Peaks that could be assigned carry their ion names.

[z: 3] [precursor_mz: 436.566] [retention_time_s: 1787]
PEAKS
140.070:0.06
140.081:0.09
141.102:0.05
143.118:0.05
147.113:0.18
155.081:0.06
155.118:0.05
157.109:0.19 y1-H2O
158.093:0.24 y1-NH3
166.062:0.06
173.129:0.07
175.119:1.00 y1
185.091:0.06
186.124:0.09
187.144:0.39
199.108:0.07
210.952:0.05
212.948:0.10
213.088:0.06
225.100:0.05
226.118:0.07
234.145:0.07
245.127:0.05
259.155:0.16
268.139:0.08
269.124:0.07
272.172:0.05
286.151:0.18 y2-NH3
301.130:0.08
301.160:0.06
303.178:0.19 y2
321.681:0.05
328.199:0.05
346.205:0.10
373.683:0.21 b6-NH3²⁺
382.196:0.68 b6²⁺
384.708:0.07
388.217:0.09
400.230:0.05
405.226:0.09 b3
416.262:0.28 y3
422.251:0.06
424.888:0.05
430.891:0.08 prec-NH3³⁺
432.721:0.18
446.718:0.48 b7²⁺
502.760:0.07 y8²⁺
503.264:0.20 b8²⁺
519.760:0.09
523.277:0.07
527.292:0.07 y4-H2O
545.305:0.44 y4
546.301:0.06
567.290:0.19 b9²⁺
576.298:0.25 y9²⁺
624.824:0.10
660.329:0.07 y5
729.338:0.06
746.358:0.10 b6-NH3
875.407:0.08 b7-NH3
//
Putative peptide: RFTRSDELQR
Certainty: 0.99
Modifications: none | Chemical formula: C54H90N20O18 | Calculated mass: 1306.6742 Da | Intensity explained: 60% | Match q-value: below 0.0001

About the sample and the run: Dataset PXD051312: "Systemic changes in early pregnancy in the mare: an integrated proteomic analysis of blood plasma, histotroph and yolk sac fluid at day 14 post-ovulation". This sample is of Equus caballus origin. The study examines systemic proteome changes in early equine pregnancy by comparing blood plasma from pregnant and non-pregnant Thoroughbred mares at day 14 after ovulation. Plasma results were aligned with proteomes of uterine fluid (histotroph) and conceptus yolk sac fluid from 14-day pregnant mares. The enzyme used for digestion was trypsin. Fragmentation type: HCD.